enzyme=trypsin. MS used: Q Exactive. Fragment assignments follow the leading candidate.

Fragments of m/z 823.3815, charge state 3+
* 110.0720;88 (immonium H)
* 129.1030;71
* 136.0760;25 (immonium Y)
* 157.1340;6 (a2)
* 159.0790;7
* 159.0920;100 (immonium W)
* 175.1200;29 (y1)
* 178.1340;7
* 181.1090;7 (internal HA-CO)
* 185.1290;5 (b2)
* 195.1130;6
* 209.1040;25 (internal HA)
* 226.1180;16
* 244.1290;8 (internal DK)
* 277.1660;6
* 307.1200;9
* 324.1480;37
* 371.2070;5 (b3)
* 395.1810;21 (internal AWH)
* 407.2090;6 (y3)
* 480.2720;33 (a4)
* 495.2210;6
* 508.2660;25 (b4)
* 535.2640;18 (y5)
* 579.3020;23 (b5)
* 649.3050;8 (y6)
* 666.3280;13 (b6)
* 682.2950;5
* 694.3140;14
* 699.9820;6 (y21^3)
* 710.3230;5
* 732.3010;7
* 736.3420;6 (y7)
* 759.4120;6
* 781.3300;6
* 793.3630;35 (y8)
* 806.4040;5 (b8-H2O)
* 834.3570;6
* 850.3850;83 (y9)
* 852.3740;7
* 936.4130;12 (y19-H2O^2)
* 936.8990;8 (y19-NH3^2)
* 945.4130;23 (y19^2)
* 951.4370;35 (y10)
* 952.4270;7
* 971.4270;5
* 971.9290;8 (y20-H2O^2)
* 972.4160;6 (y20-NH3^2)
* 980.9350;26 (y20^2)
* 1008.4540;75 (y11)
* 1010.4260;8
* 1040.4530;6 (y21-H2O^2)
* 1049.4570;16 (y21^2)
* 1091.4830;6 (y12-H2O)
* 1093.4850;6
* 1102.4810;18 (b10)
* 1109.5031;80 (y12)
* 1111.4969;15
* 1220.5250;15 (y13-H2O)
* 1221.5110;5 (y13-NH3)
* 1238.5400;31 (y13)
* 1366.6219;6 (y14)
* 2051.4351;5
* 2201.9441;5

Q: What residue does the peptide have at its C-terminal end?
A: Arginine [R].

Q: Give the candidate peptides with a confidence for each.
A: LAWHASGTYDKETGTGGSNGATMR
Estimated probability: 99%
Could also be: nothing close